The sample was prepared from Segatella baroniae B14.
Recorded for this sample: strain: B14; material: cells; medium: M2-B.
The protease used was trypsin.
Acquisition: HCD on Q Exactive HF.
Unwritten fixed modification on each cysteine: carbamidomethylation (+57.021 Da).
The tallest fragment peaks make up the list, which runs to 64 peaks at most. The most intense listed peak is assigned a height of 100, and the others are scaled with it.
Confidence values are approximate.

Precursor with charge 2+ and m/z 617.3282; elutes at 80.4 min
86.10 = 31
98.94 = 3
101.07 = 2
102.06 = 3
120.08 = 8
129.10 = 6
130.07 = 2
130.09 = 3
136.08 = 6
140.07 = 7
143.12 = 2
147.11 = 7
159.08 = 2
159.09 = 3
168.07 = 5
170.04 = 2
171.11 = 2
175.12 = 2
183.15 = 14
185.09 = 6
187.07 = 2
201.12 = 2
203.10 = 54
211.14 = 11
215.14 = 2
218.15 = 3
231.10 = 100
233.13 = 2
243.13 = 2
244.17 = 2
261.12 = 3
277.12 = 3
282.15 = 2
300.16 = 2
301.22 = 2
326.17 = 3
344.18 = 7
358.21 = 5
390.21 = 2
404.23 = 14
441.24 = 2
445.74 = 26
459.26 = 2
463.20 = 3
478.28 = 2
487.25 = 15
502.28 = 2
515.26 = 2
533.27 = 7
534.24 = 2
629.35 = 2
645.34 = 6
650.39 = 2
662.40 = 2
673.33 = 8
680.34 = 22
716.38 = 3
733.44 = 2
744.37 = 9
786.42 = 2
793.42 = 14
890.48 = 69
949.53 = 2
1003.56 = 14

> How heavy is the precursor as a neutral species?
Computed: 1232.642 Da. Method: (m/z − 1.00728) × 2.

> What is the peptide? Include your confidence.
TELPLFEWAK [high]

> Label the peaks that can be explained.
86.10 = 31 Imm-L/I
98.94 = 3 unknown
101.07 = 2 unknown
102.06 = 3 Imm-E
120.08 = 8 Imm-F
129.10 = 6 y1-H2O
130.07 = 2 unknown
130.09 = 3 y1-NH3
136.08 = 6 unknown
140.07 = 7 unknown
143.12 = 2 unknown
147.11 = 7 y1
159.08 = 2 unknown
159.09 = 3 Imm-W
168.07 = 5 unknown
170.04 = 2 unknown
171.11 = 2 unknown
175.12 = 2 unknown
183.15 = 14 int. LP-CO
185.09 = 6 unknown
187.07 = 2 unknown
201.12 = 2 y2-NH3
203.10 = 54 a2
211.14 = 11 int. LP
215.14 = 2 int. EL-CO
218.15 = 3 y2
231.10 = 100 b2
233.13 = 2 unknown
243.13 = 2 int. EL
244.17 = 2 unknown
261.12 = 3 unknown
277.12 = 3 int. FE
282.15 = 2 unknown
300.16 = 2 unknown
301.22 = 2 unknown
326.17 = 3 b3-H2O
344.18 = 7 b3
358.21 = 5 int. PLF
390.21 = 2 unknown
404.23 = 14 y3
441.24 = 2 unknown
445.74 = 26 y7++
459.26 = 2 unknown
463.20 = 3 int. FEW
478.28 = 2 unknown
487.25 = 15 int. PLFE
502.28 = 2 y8++
515.26 = 2 y4-H2O
533.27 = 7 y4
534.24 = 2 int. FEWA
629.35 = 2 unknown
645.34 = 6 unknown
650.39 = 2 unknown
662.40 = 2 unknown
673.33 = 8 int. PLFEW
680.34 = 22 y5
716.38 = 3 unknown
733.44 = 2 unknown
744.37 = 9 int. PLFEWA
786.42 = 2 unknown
793.42 = 14 y6
890.48 = 69 y7
949.53 = 2 unknown
1003.56 = 14 y8

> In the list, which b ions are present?
b2 and b3.